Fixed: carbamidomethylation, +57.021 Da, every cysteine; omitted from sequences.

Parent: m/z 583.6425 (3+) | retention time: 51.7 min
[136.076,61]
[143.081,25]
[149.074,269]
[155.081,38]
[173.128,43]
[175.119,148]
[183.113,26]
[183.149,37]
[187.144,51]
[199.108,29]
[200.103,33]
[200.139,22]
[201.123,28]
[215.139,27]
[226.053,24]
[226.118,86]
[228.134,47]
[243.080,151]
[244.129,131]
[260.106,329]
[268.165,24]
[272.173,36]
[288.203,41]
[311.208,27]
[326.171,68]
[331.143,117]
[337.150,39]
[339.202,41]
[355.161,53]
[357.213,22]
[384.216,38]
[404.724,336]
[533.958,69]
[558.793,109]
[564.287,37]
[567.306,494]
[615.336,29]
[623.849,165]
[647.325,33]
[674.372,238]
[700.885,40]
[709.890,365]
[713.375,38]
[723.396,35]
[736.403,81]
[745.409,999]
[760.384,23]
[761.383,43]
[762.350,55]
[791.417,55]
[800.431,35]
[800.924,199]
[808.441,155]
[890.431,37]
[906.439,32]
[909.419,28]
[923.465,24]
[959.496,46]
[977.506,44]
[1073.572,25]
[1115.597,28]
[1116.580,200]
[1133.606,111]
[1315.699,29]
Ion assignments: 175.12 y1; 808.44 y6; 404.72 y6 2+; 923.47 y7; 1133.61 y9; 567.31 y9 2+; 623.85 y10 2+; 674.37 y11 2+; 709.89 y12 2+; 745.41 y13 2+; 260.11 b2; 331.14 b3; 564.29 y4-NH3; 791.42 y6-NH3; 906.44 y7-NH3; 1115.60 y9-H2O; 1116.58 y9-NH3; 558.79 y9-NH3 2+; 615.34 y10-NH3 2+; 700.89 y12-H2O 2+; 736.40 y13-H2O 2+; 800.43 y14-H2O 2+; 800.92 y14-NH3 2+; 243.08 b2-NH3; 143.08 internal AA; 173.13 internal IS-CO; 183.11 internal IS-H2O; 187.14 internal TL-CO; 200.10 internal QA; 200.14 internal NI-CO; 201.12 internal IS; 215.14 internal TL; 226.12 internal AAT-H2O; 228.13 internal NI; 244.13 internal AAT; 326.17 internal PLD; 357.21 internal AATL; 136.08 imm(Y)
Top candidate: MQAATLPLDNISYRR (confidence 0.99)
PTMs: none; Monoisotopic mass: 1747.9039 Da; Mass error: +1.0 ppm; Cleavages seen: 8 of 14

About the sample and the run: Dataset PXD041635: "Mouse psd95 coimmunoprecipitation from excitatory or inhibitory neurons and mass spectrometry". This sample is of Mus musculus origin. Experimental condition: genotype: PSD95-GFP knock-in, Cre in CaMKII excitatory neurons; neuron type: excitatory; extract: GFP nanobody pull-down of PSD95 complexes. Proteolysis was carried out with trypsin. Instrument and fragmentation method: LTQ, HCD.